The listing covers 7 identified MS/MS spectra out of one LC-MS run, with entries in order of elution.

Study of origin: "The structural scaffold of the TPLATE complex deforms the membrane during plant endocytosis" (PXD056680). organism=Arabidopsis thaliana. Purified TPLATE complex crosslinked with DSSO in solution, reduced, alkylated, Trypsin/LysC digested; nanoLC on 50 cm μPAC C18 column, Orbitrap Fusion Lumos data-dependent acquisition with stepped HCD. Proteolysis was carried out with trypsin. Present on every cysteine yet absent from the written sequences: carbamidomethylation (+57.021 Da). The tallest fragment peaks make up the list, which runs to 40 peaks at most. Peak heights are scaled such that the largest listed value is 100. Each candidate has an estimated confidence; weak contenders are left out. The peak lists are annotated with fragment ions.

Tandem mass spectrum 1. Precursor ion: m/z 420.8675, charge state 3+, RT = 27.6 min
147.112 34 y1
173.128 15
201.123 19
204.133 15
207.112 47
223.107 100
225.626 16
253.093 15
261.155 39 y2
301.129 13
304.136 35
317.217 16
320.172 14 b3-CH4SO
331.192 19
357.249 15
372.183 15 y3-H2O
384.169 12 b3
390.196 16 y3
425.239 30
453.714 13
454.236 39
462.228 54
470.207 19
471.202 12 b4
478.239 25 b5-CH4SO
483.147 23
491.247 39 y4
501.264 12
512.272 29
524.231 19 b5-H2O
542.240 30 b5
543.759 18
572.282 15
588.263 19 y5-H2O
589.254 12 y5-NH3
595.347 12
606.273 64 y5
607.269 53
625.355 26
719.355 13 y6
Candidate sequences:
- M[Oxidation]VHSALDTENK (confidence 99%)
Calculated mass: 1259.5816 Da
Neutral mass: 1259.581 Da
Stretches of unproven order: M1-H3

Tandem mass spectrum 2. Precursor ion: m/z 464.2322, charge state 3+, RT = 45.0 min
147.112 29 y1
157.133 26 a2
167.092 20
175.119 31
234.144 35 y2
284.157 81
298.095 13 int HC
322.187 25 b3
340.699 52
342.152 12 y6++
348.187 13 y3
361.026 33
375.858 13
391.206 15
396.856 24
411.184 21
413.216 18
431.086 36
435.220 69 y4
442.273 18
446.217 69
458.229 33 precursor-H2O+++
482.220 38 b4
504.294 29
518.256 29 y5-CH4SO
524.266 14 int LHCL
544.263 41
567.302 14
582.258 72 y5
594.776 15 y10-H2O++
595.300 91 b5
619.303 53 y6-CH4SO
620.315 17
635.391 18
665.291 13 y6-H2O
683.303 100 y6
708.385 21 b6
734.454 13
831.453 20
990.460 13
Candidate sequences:
- ALHCLLTM[Oxidation]SNSK (confidence 99%)
Calculated mass: 1389.6745 Da
Neutral mass: 1389.675 Da
Stretches of unproven order: A1-H3

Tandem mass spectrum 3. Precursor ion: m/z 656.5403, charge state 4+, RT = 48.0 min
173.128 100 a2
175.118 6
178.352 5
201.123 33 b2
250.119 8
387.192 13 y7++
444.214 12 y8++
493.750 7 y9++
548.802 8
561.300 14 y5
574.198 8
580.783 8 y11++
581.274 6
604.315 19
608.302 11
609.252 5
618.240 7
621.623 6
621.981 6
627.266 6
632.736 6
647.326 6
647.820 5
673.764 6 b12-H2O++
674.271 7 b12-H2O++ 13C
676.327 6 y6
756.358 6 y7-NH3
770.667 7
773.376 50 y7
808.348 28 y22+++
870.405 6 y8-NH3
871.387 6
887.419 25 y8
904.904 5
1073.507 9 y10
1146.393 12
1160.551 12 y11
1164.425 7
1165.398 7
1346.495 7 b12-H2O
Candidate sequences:
- TVNYDSHDETDSVSSVNPDNGKDK (confidence 90%)
Calculated mass: 2622.1318 Da
Neutral mass: 2622.132 Da
Stretches of unproven order: T1-V2, N3-V13, N20-K24

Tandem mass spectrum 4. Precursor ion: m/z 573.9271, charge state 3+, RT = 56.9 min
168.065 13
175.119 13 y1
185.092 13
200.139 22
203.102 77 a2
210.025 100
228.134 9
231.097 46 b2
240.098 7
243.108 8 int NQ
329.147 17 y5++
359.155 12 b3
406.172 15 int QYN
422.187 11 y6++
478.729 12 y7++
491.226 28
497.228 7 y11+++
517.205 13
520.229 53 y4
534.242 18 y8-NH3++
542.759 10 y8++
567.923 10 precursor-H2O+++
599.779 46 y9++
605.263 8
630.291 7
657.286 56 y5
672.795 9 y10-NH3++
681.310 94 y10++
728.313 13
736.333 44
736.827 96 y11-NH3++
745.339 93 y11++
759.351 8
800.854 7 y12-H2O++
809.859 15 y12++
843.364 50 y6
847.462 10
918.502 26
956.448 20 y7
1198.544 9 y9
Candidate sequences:
- TEQYNQLWHGCQR (confidence 99%)
Calculated mass: 1718.7583 Da
Neutral mass: 1718.759 Da
Stretches of unproven order: G10-Q12

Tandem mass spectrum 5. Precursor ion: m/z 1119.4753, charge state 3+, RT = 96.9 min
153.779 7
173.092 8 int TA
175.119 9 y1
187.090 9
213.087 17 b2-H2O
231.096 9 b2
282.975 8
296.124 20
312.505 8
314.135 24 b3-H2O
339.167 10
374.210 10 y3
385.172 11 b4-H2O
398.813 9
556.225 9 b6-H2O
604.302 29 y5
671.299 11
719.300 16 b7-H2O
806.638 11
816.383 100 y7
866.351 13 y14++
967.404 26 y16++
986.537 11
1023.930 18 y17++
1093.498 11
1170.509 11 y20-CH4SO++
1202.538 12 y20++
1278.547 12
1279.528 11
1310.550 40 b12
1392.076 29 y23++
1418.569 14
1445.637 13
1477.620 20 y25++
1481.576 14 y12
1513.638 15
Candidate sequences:
- ETTAGNYSEDEIIAMLHECNM[Oxidation]DPDETAQR (confidence 90%)
Calculated mass: 3355.3915 Da
Neutral mass: 3355.404 Da
Stretches of unproven order: E1-T2, T3-A4, G5-N6, Y7-E9, D10-I12, A14-M15, L16-H17, E18-D22, P23-D24, E25-T26, A27-Q28

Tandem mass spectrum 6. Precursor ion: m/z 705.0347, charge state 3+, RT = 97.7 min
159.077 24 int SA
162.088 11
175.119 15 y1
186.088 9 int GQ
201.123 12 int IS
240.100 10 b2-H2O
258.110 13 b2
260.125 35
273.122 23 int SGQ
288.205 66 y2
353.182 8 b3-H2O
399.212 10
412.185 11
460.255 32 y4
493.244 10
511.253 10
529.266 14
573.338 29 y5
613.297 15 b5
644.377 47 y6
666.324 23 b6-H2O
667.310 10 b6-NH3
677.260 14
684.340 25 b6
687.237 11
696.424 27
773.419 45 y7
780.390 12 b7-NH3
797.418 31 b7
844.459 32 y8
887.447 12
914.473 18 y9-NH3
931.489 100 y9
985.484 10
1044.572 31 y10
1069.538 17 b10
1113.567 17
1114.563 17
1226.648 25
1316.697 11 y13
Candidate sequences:
- EQLNQAISGQISAEAIGDLR (confidence 99%)
Calculated mass: 2112.0811 Da
Neutral mass: 2112.082 Da
Stretches of unproven order: E1-Q2, L3-Q5, S8-Q10, G17-D18

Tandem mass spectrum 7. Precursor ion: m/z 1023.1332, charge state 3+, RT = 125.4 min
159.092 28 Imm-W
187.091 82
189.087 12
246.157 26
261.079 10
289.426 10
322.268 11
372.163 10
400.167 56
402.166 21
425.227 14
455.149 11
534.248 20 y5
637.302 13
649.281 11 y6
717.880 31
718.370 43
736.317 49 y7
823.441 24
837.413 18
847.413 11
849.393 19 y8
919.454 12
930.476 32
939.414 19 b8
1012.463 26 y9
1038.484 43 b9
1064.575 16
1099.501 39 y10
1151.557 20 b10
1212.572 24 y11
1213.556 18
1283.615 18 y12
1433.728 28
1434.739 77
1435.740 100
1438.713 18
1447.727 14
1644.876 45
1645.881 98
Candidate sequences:
- LIHSDDEEVLTDACWALSYLSDGTNDK (confidence 90%)
Calculated mass: 3066.3764 Da
Neutral mass: 3066.378 Da
Stretches of unproven order: L1-E8, T11-W15, G23-K27